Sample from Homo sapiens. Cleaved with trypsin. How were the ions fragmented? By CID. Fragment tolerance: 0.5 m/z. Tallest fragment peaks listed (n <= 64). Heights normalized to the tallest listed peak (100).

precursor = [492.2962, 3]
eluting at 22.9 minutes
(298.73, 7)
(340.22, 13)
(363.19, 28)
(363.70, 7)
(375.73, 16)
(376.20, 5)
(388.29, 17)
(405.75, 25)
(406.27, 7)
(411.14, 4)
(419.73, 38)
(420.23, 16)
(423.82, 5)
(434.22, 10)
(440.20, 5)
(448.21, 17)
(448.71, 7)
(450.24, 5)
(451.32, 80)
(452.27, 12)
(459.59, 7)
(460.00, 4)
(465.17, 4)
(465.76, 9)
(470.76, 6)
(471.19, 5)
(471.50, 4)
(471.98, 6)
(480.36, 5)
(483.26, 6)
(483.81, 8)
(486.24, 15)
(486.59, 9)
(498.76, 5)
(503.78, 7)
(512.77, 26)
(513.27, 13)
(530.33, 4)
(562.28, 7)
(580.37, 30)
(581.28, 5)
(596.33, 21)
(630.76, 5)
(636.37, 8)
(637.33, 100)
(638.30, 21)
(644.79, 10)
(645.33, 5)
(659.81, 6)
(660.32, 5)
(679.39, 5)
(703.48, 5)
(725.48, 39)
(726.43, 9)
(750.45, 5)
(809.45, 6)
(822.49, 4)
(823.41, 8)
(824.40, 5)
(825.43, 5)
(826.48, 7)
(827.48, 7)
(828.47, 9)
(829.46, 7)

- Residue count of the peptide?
  Its length is 7 residues.

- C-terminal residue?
  Lysine (K)

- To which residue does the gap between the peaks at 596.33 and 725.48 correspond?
  The match is glutamate (E): gap 129.15, residue mass 129.04.

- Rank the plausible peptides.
  #1 YK[+304.2071]ELGEK[+304.2071] (0.95)

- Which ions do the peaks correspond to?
  363.19 = b3^2, 375.73 = y4^2, 419.73 = b4^2, 448.21 = b5^2, 451.32 = y1, 452.27 = y1+i, 486.59 = prec-18^3, 512.77 = b6^2, 580.37 = y2, 581.28 = y2+i, 596.33 = b2, 637.33 = y3, 638.30 = y3+i, 725.48 = b3, 726.43 = b3+i, 750.45 = y4

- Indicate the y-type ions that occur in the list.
  y1, y2, y3 and y4.

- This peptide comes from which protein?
  Protein disulfide-isomerase A3 (PDIA3, P30101), residues 416 to 422.